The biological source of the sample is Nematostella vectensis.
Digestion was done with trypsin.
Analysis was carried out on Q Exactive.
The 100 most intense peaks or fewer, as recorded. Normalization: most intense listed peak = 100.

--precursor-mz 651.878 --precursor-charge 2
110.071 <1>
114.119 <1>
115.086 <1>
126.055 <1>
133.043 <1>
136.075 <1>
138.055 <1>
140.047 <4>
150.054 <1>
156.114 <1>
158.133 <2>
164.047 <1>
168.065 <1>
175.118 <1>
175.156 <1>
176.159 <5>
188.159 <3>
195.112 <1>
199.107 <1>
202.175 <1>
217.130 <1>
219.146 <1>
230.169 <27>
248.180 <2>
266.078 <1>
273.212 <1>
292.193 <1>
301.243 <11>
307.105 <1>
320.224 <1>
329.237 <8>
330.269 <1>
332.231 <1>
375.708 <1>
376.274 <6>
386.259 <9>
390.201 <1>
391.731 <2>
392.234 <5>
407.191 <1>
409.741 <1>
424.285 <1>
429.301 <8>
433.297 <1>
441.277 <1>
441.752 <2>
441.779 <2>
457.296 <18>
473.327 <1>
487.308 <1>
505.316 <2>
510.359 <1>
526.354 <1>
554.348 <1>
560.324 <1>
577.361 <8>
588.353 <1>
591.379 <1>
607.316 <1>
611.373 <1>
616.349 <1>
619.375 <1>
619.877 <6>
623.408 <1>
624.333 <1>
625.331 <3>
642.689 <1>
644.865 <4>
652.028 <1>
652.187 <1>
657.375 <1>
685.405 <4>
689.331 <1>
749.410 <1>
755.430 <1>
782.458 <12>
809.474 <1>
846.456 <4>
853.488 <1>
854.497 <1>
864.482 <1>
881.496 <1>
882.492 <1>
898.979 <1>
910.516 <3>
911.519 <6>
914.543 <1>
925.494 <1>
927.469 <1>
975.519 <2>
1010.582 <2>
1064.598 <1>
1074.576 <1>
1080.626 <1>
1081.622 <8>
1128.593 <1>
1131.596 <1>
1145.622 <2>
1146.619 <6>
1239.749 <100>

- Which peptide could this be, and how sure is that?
  (+229.16)-VGAPPM(+15.99)EK(+229.16) 99%

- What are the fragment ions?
  230.169 whole tag | 457.296 b3 | 782.458 y5-CH4SO | 301.243 a1 | 386.259 b2 | 429.301 a3 | 329.237 b1 | 376.274 y1 | 619.877 prec-CH4SO^2 | 685.405 y4-CH4SO | 846.456 y5 | 910.516 y7-CH4SO | 505.316 y2 | 554.348 b4 | 588.353 y3-CH4SO | 526.354 a4 | 487.308 y2-H2O | 749.410 y4 | 927.469 b7

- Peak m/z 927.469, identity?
  The annotation at m/z 927.469 is b7, which stands for the first 7 residues (VGAPPME), charge 1+.